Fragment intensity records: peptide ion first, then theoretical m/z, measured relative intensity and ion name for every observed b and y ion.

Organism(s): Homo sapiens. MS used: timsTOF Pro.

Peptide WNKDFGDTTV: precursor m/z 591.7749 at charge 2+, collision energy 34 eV
301.130 74 b2+
320.182 64 y3+
429.224 38 b3+
544.251 77 b4+
639.298 78 y6+
691.320 60 b5+
748.341 76 b6+
863.368 46 b7+
882.420 100 y8+
964.416 74 b8+
996.463 59 y9+

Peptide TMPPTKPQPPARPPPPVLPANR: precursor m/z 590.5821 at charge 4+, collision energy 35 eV
457.252 35 y4+
570.336 36 y5+
739.933 100 y14++
766.457 29 y7+
852.489 37 y16++
1015.587 37 y19++
1057.615 30 y10+

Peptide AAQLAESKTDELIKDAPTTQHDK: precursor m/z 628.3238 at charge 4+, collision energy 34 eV
262.140 58 y2+
365.180 8 y6++
384.224 58 b4+
527.257 83 y4+
570.786 94 y10++
729.353 68 y6+
748.391 80 y13++
805.905 28 y14++
826.405 67 y7+
856.429 100 y15++
891.468 91 b17++
897.442 39 y8+
920.476 94 y16++
1012.469 42 y9+
1028.513 55 y18++

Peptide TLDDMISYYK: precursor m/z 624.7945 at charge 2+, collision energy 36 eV
473.239 74 y3+
560.271 100 y4+
673.356 50 y5+
804.396 43 y6+
1034.450 39 y8+
1147.534 72 y9+

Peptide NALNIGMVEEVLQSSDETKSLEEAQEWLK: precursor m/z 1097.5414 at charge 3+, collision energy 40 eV
299.171 73 b3+
413.214 56 b4+
446.276 56 y3+
526.298 92 b5+
575.319 79 y4+
714.360 57 b7+
942.471 65 b9+
1071.514 26 b10+
1110.555 83 y19++
1175.076 100 y20++
1239.598 32 y21++
1283.666 42 b12+
1383.163 43 y24++

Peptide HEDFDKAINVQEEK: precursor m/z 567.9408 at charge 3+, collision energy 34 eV
405.198 29 y3+
533.257 44 y4+
535.749 43 b9++
632.325 76 y5+
644.231 100 b5+
649.312 66 b11++
718.357 80 y12++
746.368 47 y6+
772.326 27 b6+
782.878 55 y13++

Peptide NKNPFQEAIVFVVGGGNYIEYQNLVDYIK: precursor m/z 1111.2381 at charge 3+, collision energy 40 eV
465.227 36 b8++
538.287 21 y4+
571.304 39 b10++
637.356 28 y5+
644.838 42 b11++
694.372 36 b12++
699.369 64 y11++
729.368 27 b6+
743.906 52 b13++
858.410 34 b7+
864.483 35 y7+
866.433 37 y14++
886.460 100 b17++
923.455 35 y16++
967.992 68 b18++
972.989 58 y17++
1022.523 33 y18++
1024.534 45 b19++
1042.532 5 b9+
1089.055 44 b20++
1096.057 12 y19++
1141.600 11 b10+
1145.591 46 y20++
1155.604 20 y9+
1170.587 16 b21++
1284.647 18 y10+
1291.637 35 b23++
1397.714 28 b25++
1397.731 62 y11+
1486.805 5 b13+

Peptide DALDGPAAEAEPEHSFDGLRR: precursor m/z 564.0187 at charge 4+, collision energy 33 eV
300.155 78 b3+
494.260 75 y8++
501.326 96 y4+
558.781 100 y9++
607.307 94 y10++
671.829 64 y11++
707.347 59 y12++
771.868 66 y13++
807.387 68 y14++
842.906 63 y15++
987.512 53 y8+
1040.453 8 b11+
1213.607 42 y10+

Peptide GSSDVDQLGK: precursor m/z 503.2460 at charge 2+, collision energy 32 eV
204.134 76 y2+
317.218 83 y3+
347.120 41 b4+
446.188 100 b5+
560.304 72 y5+
659.372 59 y6+
861.431 57 y8+